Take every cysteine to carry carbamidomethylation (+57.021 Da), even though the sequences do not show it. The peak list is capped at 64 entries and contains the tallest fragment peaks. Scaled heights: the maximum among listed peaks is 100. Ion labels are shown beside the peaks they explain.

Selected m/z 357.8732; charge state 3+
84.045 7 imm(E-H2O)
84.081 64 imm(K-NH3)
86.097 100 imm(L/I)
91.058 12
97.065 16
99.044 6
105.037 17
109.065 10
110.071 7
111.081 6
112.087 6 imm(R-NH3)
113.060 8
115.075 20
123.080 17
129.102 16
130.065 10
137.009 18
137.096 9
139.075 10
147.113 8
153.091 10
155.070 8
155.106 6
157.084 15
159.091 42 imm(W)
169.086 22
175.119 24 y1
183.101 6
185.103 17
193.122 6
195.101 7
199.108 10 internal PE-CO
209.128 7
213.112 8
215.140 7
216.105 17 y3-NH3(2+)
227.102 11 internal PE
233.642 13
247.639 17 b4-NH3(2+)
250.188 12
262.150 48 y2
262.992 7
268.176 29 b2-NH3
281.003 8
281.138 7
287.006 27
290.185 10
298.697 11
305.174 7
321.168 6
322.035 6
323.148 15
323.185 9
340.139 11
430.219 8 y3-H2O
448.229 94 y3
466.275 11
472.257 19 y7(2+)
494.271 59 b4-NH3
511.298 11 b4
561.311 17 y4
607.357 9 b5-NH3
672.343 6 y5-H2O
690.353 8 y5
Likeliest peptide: KRPEIWSR
Probability: 0.99
Runners-up: none
Chemical formula: C48H78N16O12; Monoisotopic mass: 1070.5985 Da; Precursor error: -0.7 ppm; Intensity explained: 57%; Bonds covered: 6 of 7; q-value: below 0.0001

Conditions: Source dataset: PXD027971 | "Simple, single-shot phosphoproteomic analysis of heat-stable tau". The study's record names Macaca mulatta and Rattus norvegicus. Sample conditions: material: dorsolateral prefrontal cortex; time: 25.3 years of age; age group: aged; extract: heat-stable fraction, total lysate (unenriched). The proteins were cleaved with trypsin. Measured on Q Exactive.